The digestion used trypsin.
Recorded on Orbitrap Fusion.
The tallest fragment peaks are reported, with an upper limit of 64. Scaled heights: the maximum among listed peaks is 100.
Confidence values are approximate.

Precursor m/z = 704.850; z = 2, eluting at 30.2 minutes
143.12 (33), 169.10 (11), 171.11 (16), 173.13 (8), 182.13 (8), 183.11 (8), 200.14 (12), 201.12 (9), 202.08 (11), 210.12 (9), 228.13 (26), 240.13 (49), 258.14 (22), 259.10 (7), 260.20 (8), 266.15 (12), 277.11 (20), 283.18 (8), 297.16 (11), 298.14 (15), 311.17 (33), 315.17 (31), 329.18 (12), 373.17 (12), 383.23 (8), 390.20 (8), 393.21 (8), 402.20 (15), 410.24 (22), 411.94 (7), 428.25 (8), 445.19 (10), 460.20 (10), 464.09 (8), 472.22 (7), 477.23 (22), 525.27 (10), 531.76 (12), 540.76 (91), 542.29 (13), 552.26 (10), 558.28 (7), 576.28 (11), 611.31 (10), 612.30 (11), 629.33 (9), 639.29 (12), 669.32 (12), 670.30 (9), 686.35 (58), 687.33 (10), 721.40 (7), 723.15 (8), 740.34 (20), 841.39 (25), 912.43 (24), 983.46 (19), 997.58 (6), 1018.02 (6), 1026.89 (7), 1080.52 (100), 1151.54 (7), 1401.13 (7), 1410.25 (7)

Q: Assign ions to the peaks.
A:
| m/z | ion |
|---|---|
| 552.26 | y6 |
| 639.29 | y7 +S |
| 740.34 | y8 +T |
| 841.39 | y9 +T |
| 912.43 | y10 +A |
| 983.46 | y11 +A |
| 1080.52 | y12 +P |
| 540.76 | y12 2+ |
| 1151.54 | y13 +A |
| 576.28 | y13 2+ |
| 171.11 | b2 +GI |
| 258.14 | b3 +S |
| 329.18 | b4 +A |
| 531.76 | y12-H2O 2+ |
| 240.13 | b3-H2O |
| 311.17 | b4-H2O |
| 143.12 | a2 |
| 169.10 | AP internal |
| 173.13 | IS-CO internal |
| 183.11 | IS-H2O internal |
| 201.12 | IS internal |

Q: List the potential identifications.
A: GISAPAATTSSSSGSK, very high

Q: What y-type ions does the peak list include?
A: y6, y7, y8, y9, y10, y11, y12 and y13.

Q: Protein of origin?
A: methylmalonate-semialdehyde dehydrogenase (CoA acylating) (CHLRE_16g675650v5, A8J3L9), residues 520 to 535.